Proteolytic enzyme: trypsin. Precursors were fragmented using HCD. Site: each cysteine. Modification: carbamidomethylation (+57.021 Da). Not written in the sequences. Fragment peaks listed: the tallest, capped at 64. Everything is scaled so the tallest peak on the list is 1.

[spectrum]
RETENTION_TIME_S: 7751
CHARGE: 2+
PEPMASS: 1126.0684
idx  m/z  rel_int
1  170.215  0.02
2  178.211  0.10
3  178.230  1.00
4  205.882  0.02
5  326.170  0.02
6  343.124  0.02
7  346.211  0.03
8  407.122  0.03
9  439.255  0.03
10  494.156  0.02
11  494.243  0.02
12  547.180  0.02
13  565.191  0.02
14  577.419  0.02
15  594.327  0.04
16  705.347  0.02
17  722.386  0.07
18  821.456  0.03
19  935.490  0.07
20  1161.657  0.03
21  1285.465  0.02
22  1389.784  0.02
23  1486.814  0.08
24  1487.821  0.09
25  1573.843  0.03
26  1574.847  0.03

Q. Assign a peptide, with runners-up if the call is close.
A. ASM(ox)GSDLSPLDLINVQTFAQK, probability 99%

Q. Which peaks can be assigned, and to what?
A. y_3 346.211, y_5 594.327, y_6 722.386, y_7 821.456, y_8 935.490, y_10 1161.657, y_12 1389.784, y_13 1486.814, y_14 1573.843, b_6 565.191, y_6-NH3 705.347, b_6-H2O 547.180, int PLD 326.170, int M(ox)GSD 407.122, int PLDL 439.255, y_13+i 1487.821, y_14+i 1574.847

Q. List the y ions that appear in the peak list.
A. y3, y5, y6, y7, y8, y10, y12, y13 and y14.